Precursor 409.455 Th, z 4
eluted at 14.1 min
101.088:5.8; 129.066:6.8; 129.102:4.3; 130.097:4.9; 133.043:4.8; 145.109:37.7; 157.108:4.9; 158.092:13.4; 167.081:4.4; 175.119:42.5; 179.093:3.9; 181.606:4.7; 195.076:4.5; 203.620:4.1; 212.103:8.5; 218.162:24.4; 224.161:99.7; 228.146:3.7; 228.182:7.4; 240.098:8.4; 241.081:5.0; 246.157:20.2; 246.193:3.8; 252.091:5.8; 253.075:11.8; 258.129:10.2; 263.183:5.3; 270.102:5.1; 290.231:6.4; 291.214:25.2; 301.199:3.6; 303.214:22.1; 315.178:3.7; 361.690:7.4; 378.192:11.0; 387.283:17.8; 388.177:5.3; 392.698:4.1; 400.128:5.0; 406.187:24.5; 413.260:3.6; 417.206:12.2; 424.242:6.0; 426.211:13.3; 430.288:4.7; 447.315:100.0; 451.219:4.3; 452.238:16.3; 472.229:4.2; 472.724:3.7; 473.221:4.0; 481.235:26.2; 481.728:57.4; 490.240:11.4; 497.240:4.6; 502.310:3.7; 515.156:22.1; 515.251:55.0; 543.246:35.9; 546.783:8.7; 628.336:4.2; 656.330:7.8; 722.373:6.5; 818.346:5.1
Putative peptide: [iTRAQ4plex]-TC[Carbamidomethyl]HIQEC[Carbamidomethyl]DK[iTRAQ4plex]R
Probability correct: 99%
PTMs: an iTRAQ 4-plex tag on the N-terminus, carbamidomethylation on C2, carbamidomethylation on C7 and an iTRAQ 4-plex tag on K9
Molecular formula: C60[13C]6H111N21[15N]2O21S2
Calculated mass: 1633.7908 Da
Matched intensity: 70%
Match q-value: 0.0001
Order taken from the database: C7-D8
Matched peaks: 133.04 immonium C(cam), 145.11 intact tag, 157.11 y1-H2O, 158.09 y1-NH3, 175.12 y1, 218.16 a1, 224.16 y2^2+, 246.16 b1, 361.69 y4^2+, 378.19 a2, 388.18 b2-H2O, 392.70 b5^2+, 406.19 b2, 417.21 y5-H2O^2+, 426.21 y5^2+, 430.29 y2-NH3, 447.32 y2, 481.24 y6-H2O^2+, 481.73 y6-NH3^2+, 490.24 y6^2+, 515.25 a3, 543.25 b3, 546.78 y7^2+, 628.34 a4, 656.33 b4, 722.37 y4

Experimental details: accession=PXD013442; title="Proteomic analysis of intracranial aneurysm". Biological source: Homo sapiens. Recorded for this sample: material: brain vessel tissue; groups in itraq mix: control and three intracranial aneurysm subgroups (pooled). Proteins were digested with trypsin. The peptide ions were fragmented by HCD; the mass spectrometer was LTQ Orbitrap.